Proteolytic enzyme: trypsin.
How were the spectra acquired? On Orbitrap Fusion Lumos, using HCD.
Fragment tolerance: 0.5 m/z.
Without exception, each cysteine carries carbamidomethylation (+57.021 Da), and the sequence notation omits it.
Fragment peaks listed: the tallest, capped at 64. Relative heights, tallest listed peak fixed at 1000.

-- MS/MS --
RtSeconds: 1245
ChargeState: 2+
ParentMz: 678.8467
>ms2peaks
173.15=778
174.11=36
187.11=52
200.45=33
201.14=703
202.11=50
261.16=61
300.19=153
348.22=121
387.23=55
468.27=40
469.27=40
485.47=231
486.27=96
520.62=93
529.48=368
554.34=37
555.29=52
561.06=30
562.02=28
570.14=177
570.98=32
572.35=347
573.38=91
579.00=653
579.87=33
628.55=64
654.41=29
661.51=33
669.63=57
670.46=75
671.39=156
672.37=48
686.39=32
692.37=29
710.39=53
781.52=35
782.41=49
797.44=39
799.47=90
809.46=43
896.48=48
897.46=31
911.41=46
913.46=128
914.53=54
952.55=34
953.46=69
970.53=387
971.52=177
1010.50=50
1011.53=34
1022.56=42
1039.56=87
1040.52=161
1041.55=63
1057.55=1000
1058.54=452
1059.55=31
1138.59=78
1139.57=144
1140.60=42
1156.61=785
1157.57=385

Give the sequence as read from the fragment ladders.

From precursor m/z 678.8467 and charge 2+, the neutral mass comes to 1355.679 Da.

y series, read from the C-terminus, starting from water plus a proton (19.018):
y2 261.16: +242.14 = a gap, perhaps E + L/I, or K/Q + N
y3 348.22: +87.06 = S
y4 485.47: +137.25 = H
y5 572.35: +86.88 = S
y6 671.39: +99.04 = V
y7 799.47: +128.08 = K/Q
y8 913.46: +113.99 = N
y9 970.53: +57.07 = G
y10 1057.55: +87.02 = S
y11 1156.61: +99.06 = V
Step from the last y ion to MH+: 200.08 = a gap, perhaps A + E, or L/I + S, or T + V

The b ions, taken from the N-terminus, build up from a proton (1.007):
b2 201.14: +200.13 = a gap, perhaps A + E, or L/I + S, or T + V
b3 300.19: +99.05 = V
b4 387.23: +87.04 = S
b ion 686.39: +299.16 = a gap, perhaps L/I + W

What the steps support is <200.13>VSGN(K/Q)VSHS<242.14>; they leave the rest open.

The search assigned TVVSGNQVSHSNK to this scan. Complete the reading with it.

TV weighs 200.116, for the gap of 200.13.
NK weighs 242.138, for the gap of 242.14.
Whole peptide: calculated 1355.679 Da, measured 1355.679.

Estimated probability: 0.99
Ions assigned: 261.16 [y2] | 348.22 [y3] | 485.47 [y4] | 572.35 [y5] | 671.39 [y6] | 799.47 [y7] | 913.46 [y8] | 970.53 [y9] | 1057.55 [y10] | 529.48 [y10^2] | 1156.61 [y11] | 579.00 [y11^2] | 628.55 [y12^2] | 201.14 [b2] | 300.19 [b3] | 387.23 [b4] | 686.39 [b7] | 468.27 [y4-17] | 554.34 [y5-18] | 555.29 [y5-17] | 654.41 [y6-17] | 781.52 [y7-18] | 782.41 [y7-17] | 896.48 [y8-17] | 952.55 [y9-18] | 953.46 [y9-17] | 1039.56 [y10-18] | 1040.52 [y10-17] | 1138.59 [y11-18] | 1139.57 [y11-17] | 173.15 [a2] | 486.27 [y4 M+1] | 573.38 [y5 M+1] | 672.37 [y6 M+1] | 897.46 [y8-17 M+1] | 914.53 [y8 M+1] | 971.52 [y9 M+1] | 1041.55 [y10-17 M+1] | 1058.54 [y10 M+1] | 1140.60 [y11-17 M+1] | 1157.57 [y11 M+1]